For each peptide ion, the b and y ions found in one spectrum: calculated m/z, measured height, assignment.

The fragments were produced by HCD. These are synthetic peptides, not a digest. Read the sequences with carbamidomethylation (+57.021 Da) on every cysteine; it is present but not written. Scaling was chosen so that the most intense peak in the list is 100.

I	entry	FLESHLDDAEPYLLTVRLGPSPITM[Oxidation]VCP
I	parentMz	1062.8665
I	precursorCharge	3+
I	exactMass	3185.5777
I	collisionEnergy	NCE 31
• 1442.749=10 = y_13+
• 1333.197=9 = b_24++
• 1282.673=30 = b_23++
• 1177.605=23 = b_21++
• 1157.511=60 = b_10+
• 1085.563=14 = b_19++
• 1057.052=10 = b_18++
• 1028.468=12 = b_9+
• 1000.510=13 = b_17++
• 957.431=11 = b_8+
• 842.404=9 = b_7+
• 765.859=24 = b_13++
• 727.377=27 = b_6+
• 709.317=11 = b_12++
• 627.786=9 = b_11++
• 276.101=100 = y_2+
• 116.071=23 = y_1+

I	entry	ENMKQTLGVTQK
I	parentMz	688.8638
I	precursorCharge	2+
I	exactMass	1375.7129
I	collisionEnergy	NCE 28
• 1230.615=6 = b_11+
• 1133.635=22 = y_10+
• 1102.556=13 = b_10+
• 1002.594=58 = y_9+
• 1001.508=23 = b_9+
• 902.440=9 = b_8+
• 874.499=100 = y_8+
• 845.419=11 = b_7+
• 746.441=77 = y_7+
• 732.334=11 = b_6+
• 645.393=33 = y_6+
• 631.287=19 = b_5+
• 624.342=38 = y_11++
• 567.321=41 = y_10++
• 532.309=59 = y_5+
• 503.228=9 = b_4+
• 501.801=24 = y_9++
• 475.287=11 = y_4+
• 376.219=77 = y_3+
• 375.133=16 = b_3+
• 275.171=25 = y_2+
• 244.093=71 = b_2+
• 147.113=27 = y_1+

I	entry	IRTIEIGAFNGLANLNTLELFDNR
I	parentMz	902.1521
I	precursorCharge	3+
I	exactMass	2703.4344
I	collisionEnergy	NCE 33
• 1419.723=29 = y_12+
• 1356.763=16 = b_13+
• 1348.686=24 = y_11+
• 1234.643=25 = y_10+
• 1172.642=42 = b_11+
• 1121.559=77 = y_9+
• 1115.621=29 = b_10+
• 1007.516=53 = y_8+
• 1001.578=61 = b_9+
• 906.468=50 = y_7+
• 854.509=53 = b_8+
• 793.384=57 = y_6+
• 792.449=21 = b_15++
• 783.472=20 = b_7+
• 735.907=11 = b_14++
• 726.451=23 = b_6+
• 664.341=47 = y_5+
• 617.825=10 = y_10++
• 613.367=34 = b_5+
• 586.825=54 = b_11++
• 551.257=49 = y_4+
• 404.189=33 = y_3+
• 289.162=100 = y_2+
• 175.119=62 = y_1+

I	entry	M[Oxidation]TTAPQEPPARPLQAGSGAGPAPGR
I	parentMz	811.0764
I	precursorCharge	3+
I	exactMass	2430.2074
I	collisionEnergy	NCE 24
• 1235.649=1 = y_14+
• 1142.593=1 = y_24++
• 1092.069=11 = y_23++
• 1041.546=15 = y_22++
• 1025.512=1 = y_12+
• 1006.027=100 = y_21++
• 957.501=3 = y_20++
• 939.462=1 = b_19++
• 897.454=1 = y_11+
• 893.471=8 = y_19++
• 828.950=61 = y_18++
• 826.417=2 = y_10+
• 803.406=1 = b_15++
• 780.424=3 = y_17++
• 775.329=8 = b_7+
• 769.395=1 = y_9+
• 767.888=1 = b_14++
• 696.379=2 = y_15++
• 682.363=1 = y_8+
• 646.286=1 = b_6+
• 625.342=1 = y_7+
• 618.328=1 = y_14++
• 598.790=1 = b_11++
• 554.305=2 = y_6+
• 497.283=1 = y_5+
• 449.230=1 = y_11++
• 421.175=17 = b_4+
• 350.138=7 = b_3+
• 329.193=1 = y_3+
• 249.090=20 = b_2+

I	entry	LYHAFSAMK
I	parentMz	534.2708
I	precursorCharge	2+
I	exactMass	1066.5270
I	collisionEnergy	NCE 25
• 954.450=3 = y_8+
• 921.429=4 = b_8+
• 791.387=27 = y_7+
• 790.388=4 = b_7+
• 719.351=1 = b_6+
• 654.328=24 = y_6+
• 632.319=2 = b_5+
• 583.291=9 = y_5+
• 485.251=4 = b_4+
• 477.729=20 = y_8++
• 436.222=3 = y_4+
• 414.214=16 = b_3+
• 396.197=100 = y_7++
• 395.698=1 = b_7++
• 349.190=1 = y_3+
• 278.153=3 = y_2+
• 277.155=5 = b_2+
• 147.113=8 = y_1+

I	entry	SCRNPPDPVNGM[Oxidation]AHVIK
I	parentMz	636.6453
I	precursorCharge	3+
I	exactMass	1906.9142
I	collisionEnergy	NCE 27
• 1081.582=11 = y_10+
• 1023.468=9 = b_9+
• 984.530=11 = y_9+
• 885.461=75 = y_8+
• 881.412=14 = b_16++
• 827.346=100 = b_7+
• 824.870=33 = b_15++
• 771.418=22 = y_7+
• 597.770=10 = b_11++
• 569.259=10 = b_10++
• 541.295=67 = y_10++
• 518.214=24 = b_4+
• 512.237=27 = b_9++
• 462.703=29 = b_8++
• 443.234=15 = y_8++
• 414.177=39 = b_7++
• 147.113=34 = y_1+

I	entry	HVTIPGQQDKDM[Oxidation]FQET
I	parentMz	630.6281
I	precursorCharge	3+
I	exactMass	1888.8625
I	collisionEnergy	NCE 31
• 1029.419=3 = y_8+
• 976.485=3 = b_9+
• 861.458=4 = b_8+
• 757.359=12 = b_13++
• 733.399=13 = b_7+
• 683.825=35 = b_12++
• 610.307=16 = b_11++
• 605.341=19 = b_6+
• 548.319=5 = b_5+
• 451.266=100 = b_4+
• 377.167=4 = y_3+
• 367.203=9 = b_7++
• 338.182=28 = b_3+
• 303.174=4 = b_6++
• 274.663=5 = b_5++
• 249.108=11 = y_2+
• 237.135=78 = b_2+
• 120.066=90 = y_1+

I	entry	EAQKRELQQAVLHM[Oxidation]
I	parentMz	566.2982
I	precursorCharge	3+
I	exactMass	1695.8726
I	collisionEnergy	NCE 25
• 1394.775=4 = b_12+
• 983.527=5 = b_8+
• 842.419=4 = y_7+
• 766.421=72 = b_13++
• 748.904=20 = y_12++
• 714.360=17 = y_6+
• 697.891=52 = b_12++
• 684.874=25 = y_11++
• 641.349=31 = b_11++
• 620.827=16 = y_10++
• 591.815=21 = b_10++
• 586.302=33 = y_5+
• 556.296=17 = b_9++
• 515.265=21 = y_4+
• 492.267=16 = b_8++
• 428.238=8 = b_7++
• 421.713=3 = y_7++
• 416.196=17 = y_3+
• 371.696=6 = b_6++
• 357.684=5 = y_6++
• 329.146=4 = b_3+
• 303.112=41 = y_2+
• 201.087=8 = b_2+
• 166.053=100 = y_1+